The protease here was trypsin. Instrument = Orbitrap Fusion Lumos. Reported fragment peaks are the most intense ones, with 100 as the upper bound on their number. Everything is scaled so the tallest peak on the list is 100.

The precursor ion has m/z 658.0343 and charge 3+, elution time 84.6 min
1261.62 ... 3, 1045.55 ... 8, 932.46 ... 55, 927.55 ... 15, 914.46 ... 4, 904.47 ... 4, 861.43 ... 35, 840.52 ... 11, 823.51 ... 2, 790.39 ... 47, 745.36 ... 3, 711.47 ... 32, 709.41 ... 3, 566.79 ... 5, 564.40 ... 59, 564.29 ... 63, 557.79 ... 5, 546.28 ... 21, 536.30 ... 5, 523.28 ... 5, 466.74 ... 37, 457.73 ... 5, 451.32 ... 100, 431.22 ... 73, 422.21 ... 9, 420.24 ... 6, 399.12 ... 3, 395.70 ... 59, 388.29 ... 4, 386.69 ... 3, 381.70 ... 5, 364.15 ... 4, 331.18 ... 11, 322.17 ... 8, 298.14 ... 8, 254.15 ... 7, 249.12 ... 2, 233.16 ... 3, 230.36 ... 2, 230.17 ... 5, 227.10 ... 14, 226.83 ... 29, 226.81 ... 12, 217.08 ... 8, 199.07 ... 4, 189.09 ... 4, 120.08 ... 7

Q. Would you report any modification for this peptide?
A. Yes, modified as follows: a TMTpro tag on the N-terminus and a TMTpro tag on K13.

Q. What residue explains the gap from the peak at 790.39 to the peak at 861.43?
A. The residue mass of alanine (A) is 71.04, which matches the gap of 71.04.

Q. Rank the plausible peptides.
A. [TMTpro]-DGSPEAALSEFIK[TMTpro], 99%

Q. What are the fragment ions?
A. y1 at 451.32 | y2 at 564.40 | y3 at 711.47 | y4 at 840.52 | y5 at 927.55 | b1 at 420.24 | b3 at 564.29 | b5 at 790.39 | b6 at 861.43 | b7 at 932.46 | b8 at 1045.55 | b10 at 1261.62 | b3-H2O at 546.28 | b7-H2O at 914.46 | a3 at 536.30 | a7 at 904.47 | internal-SE-CO at 189.09 | internal-SE-H2O at 199.07 | internal-SE at 217.08 | internal-PE at 227.10 | internal-PEA at 298.14 | internal-SEF at 364.15 | F immonium at 120.08

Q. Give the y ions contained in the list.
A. y1, y2, y3, y4 and y5.

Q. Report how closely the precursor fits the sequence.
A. The expected m/z is 658.0343, making the error 0.0 ppm.

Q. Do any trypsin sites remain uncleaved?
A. No missed cleavages.